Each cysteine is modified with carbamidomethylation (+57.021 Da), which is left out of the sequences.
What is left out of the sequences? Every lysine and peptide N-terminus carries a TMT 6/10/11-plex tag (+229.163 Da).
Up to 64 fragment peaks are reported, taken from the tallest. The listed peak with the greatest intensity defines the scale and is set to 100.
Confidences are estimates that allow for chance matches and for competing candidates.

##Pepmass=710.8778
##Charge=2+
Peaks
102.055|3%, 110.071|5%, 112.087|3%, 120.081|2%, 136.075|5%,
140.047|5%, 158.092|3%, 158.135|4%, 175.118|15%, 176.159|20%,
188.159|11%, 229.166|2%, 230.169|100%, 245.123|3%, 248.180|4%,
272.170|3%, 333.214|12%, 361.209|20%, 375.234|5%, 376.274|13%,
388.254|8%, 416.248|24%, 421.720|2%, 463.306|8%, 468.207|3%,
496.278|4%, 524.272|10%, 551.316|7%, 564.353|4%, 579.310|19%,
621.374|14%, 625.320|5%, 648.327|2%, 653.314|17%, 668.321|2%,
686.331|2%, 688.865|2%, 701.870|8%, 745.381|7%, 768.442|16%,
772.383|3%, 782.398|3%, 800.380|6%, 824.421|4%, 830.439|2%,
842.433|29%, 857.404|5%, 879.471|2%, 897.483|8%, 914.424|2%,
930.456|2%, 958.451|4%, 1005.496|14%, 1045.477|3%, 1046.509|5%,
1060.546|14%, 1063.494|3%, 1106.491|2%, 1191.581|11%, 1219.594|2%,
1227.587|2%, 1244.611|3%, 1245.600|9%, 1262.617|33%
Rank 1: MYEFGTSK
Est. probability: 0.99
Mods: only the fixed ones | Molecular formula: C59[13C]8H103N11[15N]2O18S | Precursor mass error: -4.5 ppm | Intensity explained: 50% | Source protein: Coatomer subunit alpha (NEMVEDRAFT_v1g187173, A7S9A4) | Residues: 345-352 | Protein's organism: Nematostella vectensis | Observed mass: 1419.741 Da
Annotation:
- 376.274: y1
- 463.306: y2
- 564.353: y3
- 621.374: y4
- 768.442: y5
- 897.483: y6
- 1060.546: y7
- 361.209: b1
- 524.272: b2
- 653.314: b3
- 800.380: b4
- 857.404: b5
- 958.451: b6
- 1045.477: b7
- 879.471: y6-H2O
- 333.214: a1
- 496.278: a2
- 625.320: a3
- 772.383: a4
- 930.456: a6
- 701.870: precursor-H2O(2+)
- 102.055: imm E
- 120.081: imm F
- 136.075: imm Y
- 230.169: whole tag

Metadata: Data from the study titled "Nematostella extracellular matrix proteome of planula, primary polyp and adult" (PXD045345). Sample origin: Nematostella vectensis. Recorded for this sample: material: decellularized mesoglea (extracellular matrix). The protein sample was treated with trypsin for digestion. For these measurements the instrument was Q Exactive.